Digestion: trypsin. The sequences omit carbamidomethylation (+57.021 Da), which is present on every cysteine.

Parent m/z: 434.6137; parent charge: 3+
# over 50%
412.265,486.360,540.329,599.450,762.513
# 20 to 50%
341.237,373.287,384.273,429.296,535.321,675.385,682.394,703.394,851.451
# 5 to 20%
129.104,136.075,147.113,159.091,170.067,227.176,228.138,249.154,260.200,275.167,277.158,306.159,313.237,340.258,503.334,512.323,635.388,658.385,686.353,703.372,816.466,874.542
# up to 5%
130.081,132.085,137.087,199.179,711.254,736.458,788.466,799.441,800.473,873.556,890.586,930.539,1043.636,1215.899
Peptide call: RALAQYLLLLK (prob. 0.99)
PTMs: none | Calculated mass: 1300.8231 Da | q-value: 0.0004 | Measured neutral mass: 1300.819 Da
Assigned peaks: 129.104 = y1-H2O; 136.075 = imm. Y; 147.113 = y1; 199.179 = internal LL-CO; 227.176 = internal LL; 260.200 = y2; 277.158 = internal YL; 313.237 = a3; 340.258 = internal LLL; 373.287 = y3; 384.273 = a4; 412.265 = b4; 486.360 = y4; 540.329 = b5; 599.450 = y5; 686.353 = b6-NH3; 703.394 = b6; 762.513 = y6; 799.441 = b7-NH3; 816.466 = b7; 873.556 = y7-NH3; 890.586 = y7